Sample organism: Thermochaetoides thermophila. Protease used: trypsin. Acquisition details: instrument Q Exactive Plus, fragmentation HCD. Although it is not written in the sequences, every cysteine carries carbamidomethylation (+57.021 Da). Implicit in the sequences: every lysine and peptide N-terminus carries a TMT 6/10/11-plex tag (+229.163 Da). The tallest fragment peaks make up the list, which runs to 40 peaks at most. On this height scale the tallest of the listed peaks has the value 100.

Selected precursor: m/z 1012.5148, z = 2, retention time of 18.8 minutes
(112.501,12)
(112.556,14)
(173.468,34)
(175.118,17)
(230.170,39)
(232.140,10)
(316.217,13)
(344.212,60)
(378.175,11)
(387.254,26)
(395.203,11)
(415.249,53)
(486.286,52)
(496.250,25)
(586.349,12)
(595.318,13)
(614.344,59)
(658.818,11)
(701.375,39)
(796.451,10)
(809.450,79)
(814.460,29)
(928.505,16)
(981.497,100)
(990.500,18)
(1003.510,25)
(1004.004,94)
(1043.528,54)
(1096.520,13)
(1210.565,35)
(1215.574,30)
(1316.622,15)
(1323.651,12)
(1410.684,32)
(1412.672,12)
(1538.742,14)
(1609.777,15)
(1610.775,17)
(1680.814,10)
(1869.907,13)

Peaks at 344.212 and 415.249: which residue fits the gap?
A residue mass of 71.037, that of alanine (A), matches the observed gap of 71.037.

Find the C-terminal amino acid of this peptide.
Arginine, R.

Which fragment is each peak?
981.497: y9
1004.004: parent-NH3++
809.450: y7
344.212: b1
614.344: b4
1043.528: b8
415.249: b2
486.286: b3
701.375: b5
230.170: cleaved tag
1210.565: y11
1410.684: y13
1215.574: b10
814.460: b6
387.254: a2
1003.510: parent-H2O++
496.250: y4
1610.775: y15 isotope
175.118: y1
928.505: b7
1609.777: y15
1316.622: b11
1538.742: y14
1096.520: y10
595.318: y5
316.217: a1
586.349: a4
1323.651: y12
1412.672: b12-NH3
378.175: y3-NH3
395.203: y3
796.451: b6-H2O
232.140: y2
1680.814: y16

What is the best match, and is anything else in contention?
NAAQSINDGDTIVTYGR
Estimated probability: 0.99

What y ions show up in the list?
y1, y2, y3, y4, y5, y7, y9, y10, y11, y12, y13, y14, y15 and y16.

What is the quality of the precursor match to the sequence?
Taking 1012.5159 as the calculated m/z, the error equals -1.1 ppm.

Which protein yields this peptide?
Translation initiation factor eIF2B subunit delta (CTHT_0028980, G0S811, Chaetomium thermophilum), residues 275 to 291.